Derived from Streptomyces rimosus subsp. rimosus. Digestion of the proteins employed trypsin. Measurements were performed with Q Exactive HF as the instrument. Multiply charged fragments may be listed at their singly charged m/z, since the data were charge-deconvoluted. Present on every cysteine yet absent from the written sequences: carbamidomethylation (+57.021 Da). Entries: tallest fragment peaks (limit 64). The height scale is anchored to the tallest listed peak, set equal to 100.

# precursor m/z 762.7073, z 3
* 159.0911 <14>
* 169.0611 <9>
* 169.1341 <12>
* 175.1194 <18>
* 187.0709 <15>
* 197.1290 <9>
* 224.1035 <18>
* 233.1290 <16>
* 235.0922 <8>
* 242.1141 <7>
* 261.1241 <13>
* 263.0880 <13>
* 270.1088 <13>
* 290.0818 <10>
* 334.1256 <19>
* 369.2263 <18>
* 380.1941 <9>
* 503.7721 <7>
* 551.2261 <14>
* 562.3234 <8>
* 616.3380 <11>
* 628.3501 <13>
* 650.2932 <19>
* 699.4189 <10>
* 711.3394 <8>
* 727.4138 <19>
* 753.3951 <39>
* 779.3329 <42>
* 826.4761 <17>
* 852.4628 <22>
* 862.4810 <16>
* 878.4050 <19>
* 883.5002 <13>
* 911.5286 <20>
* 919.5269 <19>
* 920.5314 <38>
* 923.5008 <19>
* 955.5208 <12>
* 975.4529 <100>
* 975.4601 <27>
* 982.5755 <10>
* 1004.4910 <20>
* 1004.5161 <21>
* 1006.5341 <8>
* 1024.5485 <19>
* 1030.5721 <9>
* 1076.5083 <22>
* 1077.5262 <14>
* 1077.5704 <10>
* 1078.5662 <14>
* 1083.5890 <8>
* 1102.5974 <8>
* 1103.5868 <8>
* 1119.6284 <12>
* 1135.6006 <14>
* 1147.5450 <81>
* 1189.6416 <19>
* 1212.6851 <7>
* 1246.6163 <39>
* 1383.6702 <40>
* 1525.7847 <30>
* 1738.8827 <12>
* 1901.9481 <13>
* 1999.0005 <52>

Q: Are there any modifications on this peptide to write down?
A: No, there is none to report.

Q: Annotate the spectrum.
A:
169.0611,b2-H2O
169.1341,internal PV-CO
175.1194,y1
187.0709,b2
197.1290,internal PV
233.1290,internal PY-CO
261.1241,internal PY
270.1088,b3-H2O
380.1941,internal EIH
551.2261,y4
616.3380,internal PYLEI
650.2932,y5
753.3951,internal PYLEIH
779.3329,y6
878.4050,y7
975.4529,y8
1076.5083,y9
1147.5450,y10
1246.6163,y11
1383.6702,y12
1738.8827,y15
1901.9481,y16
1999.0005,y17

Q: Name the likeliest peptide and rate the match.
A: EGTPYLEIHVATPVEVCSER, probability 0.99